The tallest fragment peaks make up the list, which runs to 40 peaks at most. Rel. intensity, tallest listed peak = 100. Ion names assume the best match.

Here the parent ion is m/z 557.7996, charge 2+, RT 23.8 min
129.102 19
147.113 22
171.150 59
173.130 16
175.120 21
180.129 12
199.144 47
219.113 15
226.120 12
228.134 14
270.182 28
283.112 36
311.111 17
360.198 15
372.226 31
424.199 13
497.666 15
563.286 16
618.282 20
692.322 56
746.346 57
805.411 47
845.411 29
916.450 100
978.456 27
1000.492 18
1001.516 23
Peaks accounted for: 175.12 [y1], 360.20 [y3], 618.28 [y5], 746.35 [y6], 845.41 [y7], 916.45 [y8], 199.14 [b2], 270.18 [b3], 171.15 [a2], 228.13 [int VQ]
Candidates, best first:
  VVAVQEEANR | near certain
Mods: none
Mass error: +6.1 ppm
Measured neutral mass: 1113.585 Da
Peptide ends: one end was not made by the enzyme
Order taken from the database: A8-N9

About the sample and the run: For digestion, trypsin was used. The mass spectrometer was Orbitrap Fusion Lumos.